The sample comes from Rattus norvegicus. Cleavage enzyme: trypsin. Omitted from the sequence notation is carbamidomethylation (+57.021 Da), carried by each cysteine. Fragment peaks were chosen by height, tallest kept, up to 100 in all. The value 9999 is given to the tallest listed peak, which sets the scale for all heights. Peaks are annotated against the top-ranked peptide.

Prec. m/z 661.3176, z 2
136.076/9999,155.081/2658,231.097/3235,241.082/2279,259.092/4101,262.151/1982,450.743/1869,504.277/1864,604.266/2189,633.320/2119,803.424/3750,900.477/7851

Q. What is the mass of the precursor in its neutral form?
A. Subtract 1.00728 from the m/z and multiply the result by 2: 1320.621 Da.

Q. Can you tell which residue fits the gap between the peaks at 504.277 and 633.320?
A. The residue matching the gap of 129.043 is glutamate (E), residue mass 129.043.

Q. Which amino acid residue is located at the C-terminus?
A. Arginine, i.e. R.

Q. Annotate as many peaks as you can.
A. 262.151 (y2 +SR), 504.277 (y4 +IE), 633.320 (y5 +E), 803.424 (y7 +GI), 900.477 (y8 +P), 450.743 (y8^2), 259.092 (b2 +EE), 241.082 (b2-18), 231.097 (a2), 155.081 (int PG), 136.076 (immonium Y)

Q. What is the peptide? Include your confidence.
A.
1. EEYPGIEIESR [99%]

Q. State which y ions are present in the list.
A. y2, y4, y5, y7 and y8.

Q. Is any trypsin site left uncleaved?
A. Count: 0.

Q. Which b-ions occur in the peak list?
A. b2.